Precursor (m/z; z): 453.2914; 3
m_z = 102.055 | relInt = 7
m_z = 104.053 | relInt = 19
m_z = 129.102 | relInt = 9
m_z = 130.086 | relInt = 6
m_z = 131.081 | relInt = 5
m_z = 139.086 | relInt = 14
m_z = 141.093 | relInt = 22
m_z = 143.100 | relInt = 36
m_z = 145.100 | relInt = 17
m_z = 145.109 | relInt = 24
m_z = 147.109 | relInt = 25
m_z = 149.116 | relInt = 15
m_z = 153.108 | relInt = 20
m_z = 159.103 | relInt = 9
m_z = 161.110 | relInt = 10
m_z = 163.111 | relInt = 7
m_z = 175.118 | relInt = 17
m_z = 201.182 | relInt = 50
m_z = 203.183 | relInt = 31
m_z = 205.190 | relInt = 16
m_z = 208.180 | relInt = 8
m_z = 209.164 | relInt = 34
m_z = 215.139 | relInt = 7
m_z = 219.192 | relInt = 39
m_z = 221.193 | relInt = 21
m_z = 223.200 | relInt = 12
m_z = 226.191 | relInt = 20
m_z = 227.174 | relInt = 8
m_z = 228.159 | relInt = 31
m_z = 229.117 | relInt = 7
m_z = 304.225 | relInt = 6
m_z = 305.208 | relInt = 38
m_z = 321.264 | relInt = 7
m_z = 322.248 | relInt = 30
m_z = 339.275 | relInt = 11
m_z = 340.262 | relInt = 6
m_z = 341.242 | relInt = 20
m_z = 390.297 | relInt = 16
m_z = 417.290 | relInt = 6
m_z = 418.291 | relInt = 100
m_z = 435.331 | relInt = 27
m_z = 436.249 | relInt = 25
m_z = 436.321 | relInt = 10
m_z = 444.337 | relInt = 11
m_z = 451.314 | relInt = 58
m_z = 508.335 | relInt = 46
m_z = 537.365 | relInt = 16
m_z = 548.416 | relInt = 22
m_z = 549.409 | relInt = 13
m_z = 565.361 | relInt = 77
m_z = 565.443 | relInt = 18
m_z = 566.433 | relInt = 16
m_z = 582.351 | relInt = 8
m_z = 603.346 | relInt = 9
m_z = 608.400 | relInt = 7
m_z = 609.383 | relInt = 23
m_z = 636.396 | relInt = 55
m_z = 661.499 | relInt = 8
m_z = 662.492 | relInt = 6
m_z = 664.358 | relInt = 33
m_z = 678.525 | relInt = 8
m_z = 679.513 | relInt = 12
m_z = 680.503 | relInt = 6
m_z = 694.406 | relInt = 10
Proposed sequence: (itraq8)-IFALTGK(itraq8)
Posterior probability: 99%
Molecular formula: C50[13C]14H108N14[15N]2O15; Mass error: -4.9 ppm; Matched intensity: 33%; Cleavages seen: 6 of 6; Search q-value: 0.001; Source protein: Bidirectional hydrogenase diaphorase subunit (hoxF, B0JFG9); Organism: Microcystis aeruginosa; Measured neutral mass: 1356.852 Da; Order not shown by the fragments: none
Ion assignments: 418.291 b1 | 565.361 b2 | 451.314 y1 | 636.396 b3 | 508.335 y2 | 305.208 cleaved tag | 609.383 y3 | 390.297 a1 | 537.365 a2 | 608.400 a3

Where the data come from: organism=Microcystis aeruginosa. The sample: strain: FACHB-905; material: cells; medium: BG-11 with varied phosphorus; time: 7 days; mixed conditions: phosphorus 5.4 mg/L (2 replicates), 0.054 mg/L (3 replicates), 0 mg/L (3 replicates); fraction: SCX fraction 7. Proteolysis was carried out with trypsin. Fragmentation by HCD; spectra measured on Q Exactive HF.